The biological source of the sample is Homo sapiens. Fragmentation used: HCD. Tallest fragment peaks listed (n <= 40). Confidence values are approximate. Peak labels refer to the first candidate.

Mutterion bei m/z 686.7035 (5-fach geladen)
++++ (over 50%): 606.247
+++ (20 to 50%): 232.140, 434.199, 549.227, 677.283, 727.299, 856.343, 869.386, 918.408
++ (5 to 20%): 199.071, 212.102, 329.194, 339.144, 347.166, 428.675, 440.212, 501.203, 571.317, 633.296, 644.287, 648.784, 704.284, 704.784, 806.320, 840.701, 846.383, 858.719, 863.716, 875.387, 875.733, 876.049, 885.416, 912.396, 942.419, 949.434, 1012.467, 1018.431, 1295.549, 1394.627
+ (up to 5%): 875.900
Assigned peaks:
- y6, 606.247
- b7, 856.343
- y7, 677.283
- y4, 434.199
- y2, 232.140
- y5, 549.227
- b26^3, 918.408
- b6, 727.299
- b24^3, 846.383
- b25^3, 875.387
- b4, 501.203
- y21^2, 1018.431
- y26^3, 858.719
- b7^2, 428.675
- internal PN, 212.102
- b11, 1295.549
- internal PNLD, 440.212
- y3, 347.166
- y8, 806.320
- y15^2 isotope, 704.784
- y7^2, 339.144
- b12, 1394.627
- y15^2, 704.284
Ranking: {"NDRDPEEPNLDVPHGISHPGSSGESEAGDSDGR": "90%"}
Mods: none | Elemental formula: C137H209N45O59 | Precursor mass error: +2.2 ppm | Bonds covered: 14 of 32 | Source protein: Protein HEXIM2 (HEXIM2, Q96MH2) | Protein positions: 149-181 | Organism: Homo sapiens | Residues the ladder does not order: N1-D4, P5-E6, P8-D11, P13-H18, P19-E24, G32-R33